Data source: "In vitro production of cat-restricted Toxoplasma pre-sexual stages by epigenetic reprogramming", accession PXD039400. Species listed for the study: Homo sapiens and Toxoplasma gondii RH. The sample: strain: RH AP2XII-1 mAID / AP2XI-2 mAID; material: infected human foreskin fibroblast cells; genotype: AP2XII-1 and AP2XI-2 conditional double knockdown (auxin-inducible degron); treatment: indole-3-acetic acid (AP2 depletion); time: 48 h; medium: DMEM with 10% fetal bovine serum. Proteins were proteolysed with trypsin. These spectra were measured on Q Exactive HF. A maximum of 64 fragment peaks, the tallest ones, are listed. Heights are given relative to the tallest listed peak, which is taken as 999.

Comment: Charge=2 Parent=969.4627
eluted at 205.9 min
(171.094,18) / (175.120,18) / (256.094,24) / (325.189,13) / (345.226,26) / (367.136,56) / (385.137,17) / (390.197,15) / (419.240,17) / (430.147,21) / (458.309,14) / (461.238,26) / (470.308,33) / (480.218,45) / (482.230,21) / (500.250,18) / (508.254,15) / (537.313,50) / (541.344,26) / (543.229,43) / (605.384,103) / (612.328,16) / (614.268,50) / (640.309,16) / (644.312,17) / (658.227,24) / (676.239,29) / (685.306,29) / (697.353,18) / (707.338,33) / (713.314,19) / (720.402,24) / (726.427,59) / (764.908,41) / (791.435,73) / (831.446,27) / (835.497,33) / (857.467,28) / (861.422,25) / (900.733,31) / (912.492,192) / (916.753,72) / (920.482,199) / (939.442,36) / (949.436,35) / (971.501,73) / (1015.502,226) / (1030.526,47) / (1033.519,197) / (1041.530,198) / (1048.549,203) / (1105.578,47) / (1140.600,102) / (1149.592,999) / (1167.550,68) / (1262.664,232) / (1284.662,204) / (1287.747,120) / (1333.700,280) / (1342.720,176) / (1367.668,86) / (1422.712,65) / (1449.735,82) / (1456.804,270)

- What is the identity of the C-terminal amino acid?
  R (arginine).

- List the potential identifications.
  DSAESDAITQEADFLGIR (confidence 0.99)

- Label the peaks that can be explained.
  175.12 is y1 | 345.23 is y3 | 458.31 is y4 | 605.38 is y5 | 720.40 is y6 | 791.44 is y7 | 920.48 is y8 | 1048.55 is y9 | 1149.59 is y10 | 1262.66 is y11 | 1333.70 is y12 | 676.24 is b7 | 1030.53 is y9-H2O | 256.09 is b3-H2O | 385.14 is b4-H2O | 658.23 is b7-H2O

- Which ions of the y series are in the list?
  y1, y3, y4, y5, y6, y7, y8, y9, y10, y11 and y12.